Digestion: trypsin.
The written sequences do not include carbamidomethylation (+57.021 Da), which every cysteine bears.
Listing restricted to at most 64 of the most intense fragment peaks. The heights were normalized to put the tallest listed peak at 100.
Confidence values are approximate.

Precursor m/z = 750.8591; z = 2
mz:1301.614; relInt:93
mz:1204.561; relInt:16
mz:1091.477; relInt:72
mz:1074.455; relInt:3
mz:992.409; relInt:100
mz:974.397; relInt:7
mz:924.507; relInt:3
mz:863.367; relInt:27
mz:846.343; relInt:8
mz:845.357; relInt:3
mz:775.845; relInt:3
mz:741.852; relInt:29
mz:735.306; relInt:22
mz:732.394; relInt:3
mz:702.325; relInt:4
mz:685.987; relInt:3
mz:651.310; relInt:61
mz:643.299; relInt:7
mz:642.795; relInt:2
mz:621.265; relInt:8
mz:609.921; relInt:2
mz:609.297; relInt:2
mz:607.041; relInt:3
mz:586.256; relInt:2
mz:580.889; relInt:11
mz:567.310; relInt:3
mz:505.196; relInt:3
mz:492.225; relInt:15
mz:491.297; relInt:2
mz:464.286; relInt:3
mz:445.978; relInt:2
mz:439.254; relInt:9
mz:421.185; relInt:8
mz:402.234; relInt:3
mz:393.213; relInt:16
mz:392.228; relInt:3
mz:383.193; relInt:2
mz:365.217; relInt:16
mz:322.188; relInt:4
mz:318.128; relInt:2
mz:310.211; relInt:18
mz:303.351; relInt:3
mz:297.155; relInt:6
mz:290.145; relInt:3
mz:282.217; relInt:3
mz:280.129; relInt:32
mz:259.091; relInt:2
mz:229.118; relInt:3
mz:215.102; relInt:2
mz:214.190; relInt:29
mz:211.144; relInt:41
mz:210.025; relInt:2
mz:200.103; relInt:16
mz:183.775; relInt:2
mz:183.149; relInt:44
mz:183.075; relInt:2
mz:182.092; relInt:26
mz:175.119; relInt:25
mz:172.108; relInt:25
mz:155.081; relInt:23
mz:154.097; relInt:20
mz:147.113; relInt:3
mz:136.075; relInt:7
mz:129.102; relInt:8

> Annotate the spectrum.
- 175.119: y1 +R
- 290.145: y2 +D
- 421.185: y3 +M
- 492.225: y4 +A
- 621.265: y5 +E
- 735.306: y6 +N
- 863.367: y7 +Q
- 992.409: y8 +E
- 1091.477: y9 +V
- 1204.561: y10 +L
- 1301.614: y11 +P
- 651.310: y11^2
- 200.103: b2 +QA
- 297.155: b3 +P
- 845.357: y7-H2O
- 846.343: y7-NH3
- 974.397: y8-H2O
- 1074.455: y9-NH3
- 642.795: y11-NH3^2
- 182.092: b2-H2O
- 183.075: b2-NH3
- 280.129: b3-NH3
- 392.228: b4-H2O
- 393.213: b4-NH3
- 491.297: b5-H2O
- 172.108: a2
- 741.852: precursor-H2O^2
- 183.149: int. PL-CO
- 211.144: int. PL
- 229.118: int. VE
- 310.211: int. PLV
- 439.254: int. PLVE
- 567.310: int. PLVEQ

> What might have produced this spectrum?
QAPLVEQNEAMDR, confident, 99%